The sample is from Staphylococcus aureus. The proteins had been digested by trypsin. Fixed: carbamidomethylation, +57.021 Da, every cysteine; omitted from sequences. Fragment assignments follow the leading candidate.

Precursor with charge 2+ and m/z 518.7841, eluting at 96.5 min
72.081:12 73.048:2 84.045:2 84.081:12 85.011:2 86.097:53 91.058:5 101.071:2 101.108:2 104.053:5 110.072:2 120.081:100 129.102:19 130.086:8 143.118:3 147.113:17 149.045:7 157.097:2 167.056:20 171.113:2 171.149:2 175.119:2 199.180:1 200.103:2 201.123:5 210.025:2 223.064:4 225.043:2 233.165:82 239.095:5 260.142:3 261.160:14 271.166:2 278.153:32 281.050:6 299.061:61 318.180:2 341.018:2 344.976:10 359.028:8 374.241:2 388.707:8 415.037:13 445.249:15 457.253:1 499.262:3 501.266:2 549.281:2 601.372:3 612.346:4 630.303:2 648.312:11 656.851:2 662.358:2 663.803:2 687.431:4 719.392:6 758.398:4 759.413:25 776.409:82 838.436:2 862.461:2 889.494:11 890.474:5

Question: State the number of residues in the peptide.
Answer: Its length is 9 residues.

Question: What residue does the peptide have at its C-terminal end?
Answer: Lysine, i.e. K.

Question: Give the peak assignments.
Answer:
| m/z | ion |
|---|---|
| 147.11 | y(1) +K |
| 278.15 | y(2) +M |
| 549.28 | y(4) +RD |
| 719.39 | y(6) +GI |
| 776.41 | y(7) +G |
| 388.71 | y(7)(2+) |
| 889.49 | y(8) +L |
| 445.25 | y(8)(2+) |
| 261.16 | b(2) +FL |
| 318.18 | b(3) +G |
| 759.41 | b(7) |
| 129.10 | y(1)-H2O |
| 130.09 | y(1)-NH3 |
| 260.14 | y(2)-H2O |
| 758.40 | y(7)-H2O |
| 233.17 | a(2) |
| 143.12 | internal LG-CO |
| 171.11 | internal LG |
| 84.08 | immonium K-NH3 |
| 86.10 | immonium L/I |
| 101.11 | immonium K |
| 104.05 | immonium M |
| 120.08 | immonium F |

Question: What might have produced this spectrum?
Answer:
1. FLGGIRDMK, very strong, 99%

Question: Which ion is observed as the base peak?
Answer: That's immonium F at m/z 120.081, in other words the immonium ion of phenylalanine.

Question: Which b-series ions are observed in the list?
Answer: b2, b3 and b7.